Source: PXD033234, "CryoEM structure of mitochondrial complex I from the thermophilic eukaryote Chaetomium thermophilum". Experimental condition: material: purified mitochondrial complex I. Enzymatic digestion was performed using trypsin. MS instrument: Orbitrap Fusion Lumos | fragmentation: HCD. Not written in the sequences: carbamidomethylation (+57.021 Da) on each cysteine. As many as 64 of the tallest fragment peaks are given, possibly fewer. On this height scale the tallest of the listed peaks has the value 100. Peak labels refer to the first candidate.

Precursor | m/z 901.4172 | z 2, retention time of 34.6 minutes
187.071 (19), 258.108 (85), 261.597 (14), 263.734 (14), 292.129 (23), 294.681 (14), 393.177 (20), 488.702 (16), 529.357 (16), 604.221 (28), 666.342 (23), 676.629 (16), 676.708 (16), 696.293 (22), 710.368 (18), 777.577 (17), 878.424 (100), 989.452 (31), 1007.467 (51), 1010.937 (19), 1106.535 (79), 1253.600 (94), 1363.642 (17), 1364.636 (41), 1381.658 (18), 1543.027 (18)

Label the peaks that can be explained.
y5 (666.342), y7 +PD (878.424), y8 +E (1007.467), y9 +V (1106.535), y10 +F (1253.600), y11 +Q (1381.658), b2 +GE (187.071), b3 +A (258.108), b6 +YQF (696.293), y8-H2O (989.452), y11-H2O (1363.642), y11-NH3 (1364.636), int(YQ) (292.129), int(PDDEF) (604.221)

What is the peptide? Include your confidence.
GEAYQFVEPDDEFKK (confidence 99%)

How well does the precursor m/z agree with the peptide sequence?
m/z (calc) = 901.4176; error = -0.4 ppm.